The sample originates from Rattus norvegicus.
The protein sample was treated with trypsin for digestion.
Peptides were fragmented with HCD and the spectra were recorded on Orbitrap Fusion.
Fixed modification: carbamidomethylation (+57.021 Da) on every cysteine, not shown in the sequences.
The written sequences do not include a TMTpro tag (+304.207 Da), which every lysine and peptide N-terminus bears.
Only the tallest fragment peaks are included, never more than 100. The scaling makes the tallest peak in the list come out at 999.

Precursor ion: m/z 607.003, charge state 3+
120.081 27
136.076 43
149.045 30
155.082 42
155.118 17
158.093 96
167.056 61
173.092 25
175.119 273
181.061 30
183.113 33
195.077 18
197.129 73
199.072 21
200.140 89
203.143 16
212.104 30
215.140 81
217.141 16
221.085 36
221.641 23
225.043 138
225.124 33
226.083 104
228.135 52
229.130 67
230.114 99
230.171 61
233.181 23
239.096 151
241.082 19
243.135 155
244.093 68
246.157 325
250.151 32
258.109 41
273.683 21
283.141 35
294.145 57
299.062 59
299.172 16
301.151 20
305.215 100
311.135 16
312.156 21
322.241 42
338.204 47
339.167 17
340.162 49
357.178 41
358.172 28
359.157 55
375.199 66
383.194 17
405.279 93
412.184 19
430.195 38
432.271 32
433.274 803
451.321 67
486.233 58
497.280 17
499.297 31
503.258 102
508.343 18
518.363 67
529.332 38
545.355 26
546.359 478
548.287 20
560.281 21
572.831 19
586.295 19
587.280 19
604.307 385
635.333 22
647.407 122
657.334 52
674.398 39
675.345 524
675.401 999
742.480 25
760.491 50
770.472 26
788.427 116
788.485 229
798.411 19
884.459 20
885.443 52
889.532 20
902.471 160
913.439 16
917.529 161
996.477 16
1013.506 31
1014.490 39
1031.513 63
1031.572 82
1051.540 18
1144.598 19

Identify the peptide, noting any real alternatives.
QLELENLATQEAR
Confidence: very strong

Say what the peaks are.
* 155.082 = int(AT-H2O)
* 158.093 = y1-NH3
* 173.092 = int(AT)
* 175.119 = y1
* 200.140 = int(NL-CO)
* 212.104 = int(TQ-H2O)
* 215.140 = int(LE-CO)
* 225.124 = int(LE-H2O)
* 226.083 = int(EN-H2O)
* 228.135 = int(NL)
* 229.130 = y2-NH3
* 230.114 = int(TQ)
* 243.135 = int(LE)
* 244.093 = int(EN)
* 246.157 = y2
* 258.109 = int(QE)
* 283.141 = int(ATQ-H2O)
* 294.145 = y5-NH3^2
* 299.172 = int(NLA)
* 301.151 = int(ATQ)
* 305.215 = intact tag
* 339.167 = int(LEN-H2O)
* 357.178 = int(LEN)
* 358.172 = y3-NH3
* 359.157 = int(TQE)
* 375.199 = y3
* 405.279 = a1
* 430.195 = int(ATQE)
* 433.274 = b1
* 486.233 = y4-NH3
* 503.258 = y4
* 518.363 = a2
* 529.332 = b2-NH3
* 546.359 = b2
* 586.295 = y5-H2O
* 587.280 = y5-NH3
* 604.307 = y5
* 647.407 = a3
* 657.334 = y6-H2O
* 675.345 = y6
* 675.401 = b3
* 760.491 = a4
* 770.472 = b4-H2O
* 788.427 = y7
* 788.485 = b4
* 884.459 = y8-H2O
* 885.443 = y8-NH3
* 889.532 = a5
* 902.471 = y8
* 917.529 = b5
* 1013.506 = y9-H2O
* 1014.490 = y9-NH3
* 1031.513 = y9
* 1031.572 = b6
* 1144.598 = y10

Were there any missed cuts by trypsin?
None.

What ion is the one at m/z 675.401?
Identity of m/z 675.401: b3 - the first 3 residues (QLE), charge 1+.

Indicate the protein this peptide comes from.
Tyrosine-protein phosphatase non-receptor type 1 (Ptpn1, P20417), residues 157 to 169.

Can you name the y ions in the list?
y1, y2, y3, y4, y5, y6, y7, y8, y9 and y10.